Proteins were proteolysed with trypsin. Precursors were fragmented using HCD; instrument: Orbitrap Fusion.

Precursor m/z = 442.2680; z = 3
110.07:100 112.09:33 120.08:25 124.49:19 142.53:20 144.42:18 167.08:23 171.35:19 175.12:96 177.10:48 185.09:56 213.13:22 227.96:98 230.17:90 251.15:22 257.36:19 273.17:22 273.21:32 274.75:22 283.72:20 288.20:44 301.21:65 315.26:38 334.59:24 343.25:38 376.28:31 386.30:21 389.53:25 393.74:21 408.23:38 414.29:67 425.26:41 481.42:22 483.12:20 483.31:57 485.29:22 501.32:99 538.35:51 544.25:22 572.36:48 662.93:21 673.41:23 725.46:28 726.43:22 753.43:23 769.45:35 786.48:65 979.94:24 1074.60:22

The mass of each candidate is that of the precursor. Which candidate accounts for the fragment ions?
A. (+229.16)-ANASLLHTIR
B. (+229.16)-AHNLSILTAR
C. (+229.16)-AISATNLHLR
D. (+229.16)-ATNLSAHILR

Pick C, (+229.16)-AISATNLHLR.

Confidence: confident
Fragment ions: 110.07 is imm. H | 112.09 is imm. R-NH3 | 175.12 is y1 | 213.13 is y3²⁺ | 230.17 is intact tag | 251.15 is internal LH | 273.21 is a1 | 288.20 is y2 | 301.21 is b1 | 386.30 is a2 | 408.23 is y3-NH3 | 414.29 is b2 | 425.26 is y3 | 483.31 is b3-H2O | 501.32 is b3 | 538.35 is y4 | 572.36 is b4 | 673.41 is b5 | 753.43 is y6